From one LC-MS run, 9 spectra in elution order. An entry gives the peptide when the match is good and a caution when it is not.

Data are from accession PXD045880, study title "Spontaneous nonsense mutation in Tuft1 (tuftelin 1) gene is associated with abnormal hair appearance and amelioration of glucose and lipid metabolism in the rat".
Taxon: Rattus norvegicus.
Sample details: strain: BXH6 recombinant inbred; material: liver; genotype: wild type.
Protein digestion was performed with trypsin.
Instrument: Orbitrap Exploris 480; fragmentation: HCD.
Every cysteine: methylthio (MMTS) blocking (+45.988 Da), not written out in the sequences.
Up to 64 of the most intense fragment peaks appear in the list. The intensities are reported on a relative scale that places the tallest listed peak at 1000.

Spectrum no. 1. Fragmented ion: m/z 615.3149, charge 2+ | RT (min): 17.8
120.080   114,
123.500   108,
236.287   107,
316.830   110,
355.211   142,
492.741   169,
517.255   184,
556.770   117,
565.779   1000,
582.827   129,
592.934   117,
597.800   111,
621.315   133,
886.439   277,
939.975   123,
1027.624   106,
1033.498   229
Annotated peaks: 355.211 [y(3) +HAK], 621.315 [y(5) +HE], 886.439 [y(8) +GHA], 1033.498 [y(9) +F], 517.255 [y(9)++], 565.779 [y(10)++ +P], 556.770 [y(10)-H2O++], 120.080 [imm(F)]
Proposed peptide: VPFGHAHEHAK
How sure: 90%
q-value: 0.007
Protein: Armadillo repeat-containing protein 6 (Armc6, A0A9K3Y7P0)

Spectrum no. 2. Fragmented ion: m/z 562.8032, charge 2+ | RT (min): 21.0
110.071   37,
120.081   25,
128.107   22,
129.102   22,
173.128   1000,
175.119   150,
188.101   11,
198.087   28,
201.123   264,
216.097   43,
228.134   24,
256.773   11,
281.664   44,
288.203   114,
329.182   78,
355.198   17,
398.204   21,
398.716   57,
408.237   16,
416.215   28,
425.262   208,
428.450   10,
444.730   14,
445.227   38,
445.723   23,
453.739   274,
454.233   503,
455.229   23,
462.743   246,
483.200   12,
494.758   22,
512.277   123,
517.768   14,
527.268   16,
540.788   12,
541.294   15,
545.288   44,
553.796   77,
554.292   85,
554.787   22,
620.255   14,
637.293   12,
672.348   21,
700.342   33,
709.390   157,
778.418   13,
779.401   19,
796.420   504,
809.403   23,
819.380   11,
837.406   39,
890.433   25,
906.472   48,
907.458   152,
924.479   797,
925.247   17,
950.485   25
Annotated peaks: 175.119 [y(1) +R], 288.203 [y(2) +L], 425.262 [y(3) +H], 281.664 [y(4)++ +H], 709.390 [y(5) +F], 355.198 [y(5)++], 796.420 [y(6) +S], 398.716 [y(6)++], 924.479 [y(7) +Q], 462.743 [y(7)++], 512.277 [y(8)++ +V], 201.123 [b(2) +TV], 329.182 [b(3) +Q], 416.215 [b(4) +S], 700.342 [b(6) +FH], 837.406 [b(7) +H], 950.485 [b(8) +L], 408.237 [y(3)-NH3], 778.418 [y(6)-H2O], 779.401 [y(6)-NH3], 906.472 [y(7)-H2O], 907.458 [y(7)-NH3], 453.739 [y(7)-H2O++], 454.233 [y(7)-NH3++], 398.204 [b(4)-H2O], 173.128 [a(2)], 672.348 [a(6)], 809.403 [a(7)], 553.796 [precursor-H2O++], 554.292 [precursor-NH3++], 188.101 [int(QS-CO)], 198.087 [int(QS-H2O)], 216.097 [int(QS)], 228.134 [int(VQ)], 110.071 [imm(H)], 120.081 [imm(F)]
Proposed peptide: TVQSFHHLR
How sure: 99%
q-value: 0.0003
Protein: Sterol-4-alpha-carboxylate 3-dehydrogenase, decarboxylating (Nsdhl, Q5PPL3)

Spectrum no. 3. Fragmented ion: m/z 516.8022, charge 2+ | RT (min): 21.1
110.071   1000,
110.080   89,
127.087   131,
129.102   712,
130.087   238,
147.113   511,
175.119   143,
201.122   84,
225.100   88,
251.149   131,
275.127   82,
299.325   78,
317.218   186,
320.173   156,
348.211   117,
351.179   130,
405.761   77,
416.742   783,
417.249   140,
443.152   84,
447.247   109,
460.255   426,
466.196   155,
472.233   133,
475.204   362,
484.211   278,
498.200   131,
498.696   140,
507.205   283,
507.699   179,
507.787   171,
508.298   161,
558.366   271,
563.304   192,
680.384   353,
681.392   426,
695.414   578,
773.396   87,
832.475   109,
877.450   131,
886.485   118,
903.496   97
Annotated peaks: 147.113 [y(1) +K], 317.218 [y(3) +GL], 558.366 [y(5) +LQ], 695.414 [y(6) +H], 348.211 [y(6)++], 832.475 [y(7) +H], 416.742 [y(7)++], 460.255 [y(8)++ +S], 201.122 [b(2) +LS], 773.396 [b(7)], 886.485 [b(8) +L], 129.102 [y(1)-H2O], 130.087 [y(1)-NH3], 320.173 [b(3)-H2O], 507.787 [precursor-H2O++], 251.149 [int(HL)], 110.071 [imm(H)]
Proposed peptide: LSHHLQGLK
How sure: 95%
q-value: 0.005
Protein: Vacuolar protein sorting-associated protein 51 homolog (Vps51, A6HZC7)

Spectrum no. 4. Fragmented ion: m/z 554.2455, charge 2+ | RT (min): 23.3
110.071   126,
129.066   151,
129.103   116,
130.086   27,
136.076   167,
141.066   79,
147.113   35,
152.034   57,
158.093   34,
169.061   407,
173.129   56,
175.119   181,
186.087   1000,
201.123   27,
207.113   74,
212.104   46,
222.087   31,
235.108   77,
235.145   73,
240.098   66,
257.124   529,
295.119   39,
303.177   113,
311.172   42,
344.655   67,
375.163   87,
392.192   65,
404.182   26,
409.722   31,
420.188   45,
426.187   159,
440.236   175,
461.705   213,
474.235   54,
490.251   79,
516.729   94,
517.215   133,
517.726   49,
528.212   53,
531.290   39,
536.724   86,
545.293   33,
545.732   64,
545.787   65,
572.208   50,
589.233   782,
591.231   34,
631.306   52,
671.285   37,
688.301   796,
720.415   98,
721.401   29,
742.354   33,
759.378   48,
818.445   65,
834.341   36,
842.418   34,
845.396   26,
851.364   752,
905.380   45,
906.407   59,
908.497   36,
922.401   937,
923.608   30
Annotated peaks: 175.119 [y(1) +R], 303.177 [y(2) +Q], 440.236 [y(3) +H], 589.233 [y(4) +C], 295.119 [y(4)++], 688.301 [y(5) +V], 344.655 [y(5)++], 851.364 [y(6) +Y], 426.187 [y(6)++], 922.401 [y(7) +A], 461.705 [y(7)++], 186.087 [b(2) +GQ], 257.124 [b(3) +A], 420.188 [b(4) +Y], 572.208 [y(4)-NH3], 834.341 [y(6)-NH3], 905.380 [y(7)-NH3], 517.215 [y(8)-NH3++], 169.061 [b(2)-NH3], 240.098 [b(3)-NH3], 158.093 [a(2)], 392.192 [a(4)], 545.732 [precursor-NH3++], 207.113 [int(AY-CO)], 235.108 [int(AY)], 110.071 [imm(H)], 136.076 [imm(Y)]
Proposed peptide: GQAYVCHQR
How sure: 99%
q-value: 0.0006

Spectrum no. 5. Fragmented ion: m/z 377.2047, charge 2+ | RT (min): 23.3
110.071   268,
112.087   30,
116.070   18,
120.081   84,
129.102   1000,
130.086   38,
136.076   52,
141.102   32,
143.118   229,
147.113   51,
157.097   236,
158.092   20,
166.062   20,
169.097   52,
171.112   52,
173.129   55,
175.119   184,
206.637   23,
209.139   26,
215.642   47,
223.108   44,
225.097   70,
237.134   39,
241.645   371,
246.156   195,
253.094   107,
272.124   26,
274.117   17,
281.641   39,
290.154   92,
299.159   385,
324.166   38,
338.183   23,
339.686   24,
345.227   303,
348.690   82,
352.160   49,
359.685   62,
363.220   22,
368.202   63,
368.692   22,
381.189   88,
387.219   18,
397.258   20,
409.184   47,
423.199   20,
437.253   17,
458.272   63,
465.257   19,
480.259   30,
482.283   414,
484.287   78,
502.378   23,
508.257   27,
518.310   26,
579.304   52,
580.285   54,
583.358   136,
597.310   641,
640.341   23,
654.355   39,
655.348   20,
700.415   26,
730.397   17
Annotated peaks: nothing assigned
Proposed peptide: unassigned

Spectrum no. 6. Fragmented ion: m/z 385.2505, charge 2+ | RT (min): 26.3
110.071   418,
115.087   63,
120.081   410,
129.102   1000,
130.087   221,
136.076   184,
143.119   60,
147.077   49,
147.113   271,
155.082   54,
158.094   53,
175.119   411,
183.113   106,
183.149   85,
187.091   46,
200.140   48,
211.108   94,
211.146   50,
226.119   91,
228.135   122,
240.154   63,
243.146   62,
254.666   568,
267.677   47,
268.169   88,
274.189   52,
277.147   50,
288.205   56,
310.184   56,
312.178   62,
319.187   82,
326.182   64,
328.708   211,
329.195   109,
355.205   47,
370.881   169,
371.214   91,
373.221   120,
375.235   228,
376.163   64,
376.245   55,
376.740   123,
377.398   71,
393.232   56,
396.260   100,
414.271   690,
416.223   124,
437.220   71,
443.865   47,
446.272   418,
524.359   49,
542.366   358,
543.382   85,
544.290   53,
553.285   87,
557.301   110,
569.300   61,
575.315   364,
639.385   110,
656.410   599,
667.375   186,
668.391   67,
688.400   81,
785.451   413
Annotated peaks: nothing assigned
Proposed peptide: unassigned

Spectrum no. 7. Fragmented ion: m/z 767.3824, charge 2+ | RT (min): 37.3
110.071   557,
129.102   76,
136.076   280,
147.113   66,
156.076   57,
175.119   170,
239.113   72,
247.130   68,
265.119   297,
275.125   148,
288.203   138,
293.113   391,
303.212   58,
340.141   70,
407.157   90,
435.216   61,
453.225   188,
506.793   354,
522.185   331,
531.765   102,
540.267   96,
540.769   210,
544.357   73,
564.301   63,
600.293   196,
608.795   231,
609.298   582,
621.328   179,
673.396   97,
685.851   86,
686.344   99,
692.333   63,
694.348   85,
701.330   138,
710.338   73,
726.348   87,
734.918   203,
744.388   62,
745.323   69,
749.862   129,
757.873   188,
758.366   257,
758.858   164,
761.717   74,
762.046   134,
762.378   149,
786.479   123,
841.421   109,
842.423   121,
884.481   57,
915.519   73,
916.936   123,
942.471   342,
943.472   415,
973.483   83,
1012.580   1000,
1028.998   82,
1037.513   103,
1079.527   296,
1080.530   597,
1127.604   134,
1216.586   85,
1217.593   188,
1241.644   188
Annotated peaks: 147.113 [y(1) +K], 303.212 [y(2) +R], 544.357 [y(4) +QI], 673.396 [y(5) +E], 786.479 [y(6) +L], 915.519 [y(7) +E], 1012.580 [y(8) +P], 506.793 [y(8)++], 1127.604 [y(9) +D], 564.301 [y(9)++], 1241.644 [y(10) +N], 621.328 [y(10)++], 685.851 [y(11)++ +E], 293.113 [b(2) +YE], 407.157 [b(3) +N], 522.185 [b(4) +D], 129.102 [y(1)-H2O], 265.119 [a(2)], 758.366 [precursor-H2O++], 758.858 [precursor-NH3++], 136.076 [imm(Y)]
Proposed peptide: YENDPELEQIRK
How sure: 99%
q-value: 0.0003
Protein: Acireductone dioxygenase (Adi1, Q562C9)

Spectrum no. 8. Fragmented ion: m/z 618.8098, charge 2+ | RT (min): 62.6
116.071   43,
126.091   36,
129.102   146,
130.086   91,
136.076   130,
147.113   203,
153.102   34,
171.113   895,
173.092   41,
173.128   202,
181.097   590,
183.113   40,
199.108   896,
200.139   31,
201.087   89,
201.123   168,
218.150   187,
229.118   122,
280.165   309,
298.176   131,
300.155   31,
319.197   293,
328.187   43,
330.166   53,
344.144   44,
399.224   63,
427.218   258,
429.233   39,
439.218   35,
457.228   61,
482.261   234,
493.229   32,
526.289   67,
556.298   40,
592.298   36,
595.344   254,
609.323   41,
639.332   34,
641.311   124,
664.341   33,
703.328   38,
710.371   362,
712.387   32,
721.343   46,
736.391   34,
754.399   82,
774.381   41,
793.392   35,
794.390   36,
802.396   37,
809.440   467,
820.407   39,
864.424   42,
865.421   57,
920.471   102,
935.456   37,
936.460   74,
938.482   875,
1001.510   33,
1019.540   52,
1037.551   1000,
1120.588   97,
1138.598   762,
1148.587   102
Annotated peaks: nothing assigned
Proposed peptide: unknown

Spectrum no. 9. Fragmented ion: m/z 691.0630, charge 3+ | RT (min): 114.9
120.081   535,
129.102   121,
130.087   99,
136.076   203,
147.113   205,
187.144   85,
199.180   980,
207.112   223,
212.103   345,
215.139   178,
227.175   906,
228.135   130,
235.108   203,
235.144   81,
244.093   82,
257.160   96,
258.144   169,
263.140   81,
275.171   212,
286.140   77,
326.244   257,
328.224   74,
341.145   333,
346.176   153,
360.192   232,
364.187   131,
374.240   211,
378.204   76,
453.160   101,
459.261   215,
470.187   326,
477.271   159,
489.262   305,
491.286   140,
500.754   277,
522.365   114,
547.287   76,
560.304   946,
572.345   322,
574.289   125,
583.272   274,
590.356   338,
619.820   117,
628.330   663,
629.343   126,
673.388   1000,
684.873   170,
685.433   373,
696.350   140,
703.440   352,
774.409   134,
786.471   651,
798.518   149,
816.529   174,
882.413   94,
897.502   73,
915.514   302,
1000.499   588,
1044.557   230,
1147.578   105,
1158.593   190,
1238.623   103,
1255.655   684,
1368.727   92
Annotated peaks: 147.113 [y(1) +K], 275.171 [y(2) +Q], 374.240 [y(3) +V], 489.262 [y(4) +D], 560.304 [y(5) +A], 673.388 [y(6) +I], 786.471 [y(7) +L], 915.514 [y(8) +E], 1044.557 [y(9) +E], 1158.593 [y(10) +N], 1255.655 [y(11) +P], 628.330 [y(11)++], 1368.727 [y(12) +L], 684.873 [y(12)++], 227.175 [b(2) +LI], 326.244 [b(3) +V], 590.356 [b(5) +YT], 703.440 [b(6) +I], 816.529 [b(7) +L], 129.102 [y(1)-H2O], 130.087 [y(1)-NH3], 257.160 [y(2)-H2O], 258.144 [y(2)-NH3], 897.502 [y(8)-H2O], 1238.623 [y(11)-NH3], 619.820 [y(11)-NH3++], 572.345 [b(5)-H2O], 685.433 [b(6)-H2O], 798.518 [b(7)-H2O], 199.180 [a(2)], 187.144 [int(TI-CO)], 212.103 [int(PN)], 215.139 [int(TI)], 228.135 [int(VQ)], 235.144 [int(VY-CO)], 244.093 [int(NE)], 263.140 [int(VY)], 286.140 [int(ADV)], 328.224 [int(TIL)], 341.145 [int(PNE)], 346.176 [int(VYT-H2O)], 360.192 [int(YTI-H2O)], 364.187 [int(VYT)], 378.204 [int(YTI)], 470.187 [int(PNEE)], 477.271 [int(IVYT)], 491.286 [int(YTIL)], 583.272 [int(PNEEL)], 136.076 [imm(Y)]
Proposed peptide: LIVYTILPNEELIADVQK
How sure: 99%
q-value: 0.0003